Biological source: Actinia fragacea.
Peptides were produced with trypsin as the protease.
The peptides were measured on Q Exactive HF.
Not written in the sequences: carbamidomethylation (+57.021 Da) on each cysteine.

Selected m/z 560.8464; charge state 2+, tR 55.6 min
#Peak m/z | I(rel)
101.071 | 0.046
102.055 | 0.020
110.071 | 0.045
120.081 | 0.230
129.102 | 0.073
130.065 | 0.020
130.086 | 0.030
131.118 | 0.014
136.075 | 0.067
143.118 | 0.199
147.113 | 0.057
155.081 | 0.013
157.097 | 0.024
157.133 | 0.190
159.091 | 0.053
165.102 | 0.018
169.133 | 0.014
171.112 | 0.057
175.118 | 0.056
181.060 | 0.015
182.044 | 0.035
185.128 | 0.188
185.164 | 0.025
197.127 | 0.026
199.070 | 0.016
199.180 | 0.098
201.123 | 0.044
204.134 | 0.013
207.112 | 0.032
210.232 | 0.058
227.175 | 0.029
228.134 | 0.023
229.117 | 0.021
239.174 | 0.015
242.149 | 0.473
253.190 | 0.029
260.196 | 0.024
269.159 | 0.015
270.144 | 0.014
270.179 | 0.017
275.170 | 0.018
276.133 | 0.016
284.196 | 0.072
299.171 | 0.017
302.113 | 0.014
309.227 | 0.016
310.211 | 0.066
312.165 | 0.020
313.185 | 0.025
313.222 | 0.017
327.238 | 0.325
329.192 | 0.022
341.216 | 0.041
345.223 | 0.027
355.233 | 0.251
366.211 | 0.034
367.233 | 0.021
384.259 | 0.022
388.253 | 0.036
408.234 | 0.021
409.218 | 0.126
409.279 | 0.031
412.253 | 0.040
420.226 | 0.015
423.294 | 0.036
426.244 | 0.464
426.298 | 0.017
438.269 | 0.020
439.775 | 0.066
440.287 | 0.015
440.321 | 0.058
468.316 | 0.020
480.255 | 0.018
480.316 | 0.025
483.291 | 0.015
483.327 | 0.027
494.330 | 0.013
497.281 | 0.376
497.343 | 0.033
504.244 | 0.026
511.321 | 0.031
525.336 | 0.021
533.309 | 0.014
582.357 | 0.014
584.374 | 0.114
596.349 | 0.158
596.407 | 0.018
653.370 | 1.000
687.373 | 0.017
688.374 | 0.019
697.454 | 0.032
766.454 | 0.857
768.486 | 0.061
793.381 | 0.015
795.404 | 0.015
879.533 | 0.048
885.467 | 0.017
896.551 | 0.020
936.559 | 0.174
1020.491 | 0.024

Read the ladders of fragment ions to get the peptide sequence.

The 2+ precursor ion, m/z 560.8464, has neutral mass 1119.678 Da.

The y series is read from the C-terminus and starts from water plus a proton (19.018):
y1 175.118: +156.100 = R
y3 329.192: +154.074 = a gap that could be G + P
y4 426.244: +97.052 = P
y5 497.281: +71.037 = A
y6 596.349: +99.068 = V
y7 653.370: +57.021 = G
y8 766.454: +113.084 = L/I
y9 879.533: +113.079 = L/I
y10 936.559: +57.026 = G
Taking the last y ion from MH+ leaves 184.13 = a gap that could be A + L/I

For the b series, read from the N-terminus and start from a proton (1.007):
b2 185.128: +184.121 = a gap that could be A + L/I
b3 242.149: +57.021 = G
b4 355.233: +113.084 = L/I
b5 468.316: +113.083 = L/I
b6 525.336: +57.020 = G

From these steps alone: <gap 184.121>GLLGVAP<gap 154.074>R. Read L as L or I.

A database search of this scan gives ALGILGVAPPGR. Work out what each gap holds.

- AL: calculated 184.121, observed 184.121
- PG: calculated 154.074, observed 154.074
The peptide's calculated mass is 1119.676 Da.

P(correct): 99%
Labelled peaks:
mz,ion
129.102,internal GV-CO
143.118,internal LG-CO
155.081,internal PG
157.097,internal GV
157.133,a2
171.112,internal LG
175.118,y1
185.128,b2
199.180,internal IL-CO
227.175,internal IL
228.134,internal GVA
242.149,b3
270.179,internal LGV
284.196,internal LGI
312.165,y3-NH3
327.238,a4
329.192,y3
341.216,internal GILG
355.233,b4
408.234,y4-H2O
409.218,y4-NH3
426.244,y4
440.321,a5
468.316,b5
480.255,y5-NH3
497.281,y5
497.343,a6
525.336,b6
596.349,y6
653.370,y7
766.454,y8
879.533,y9
936.559,y10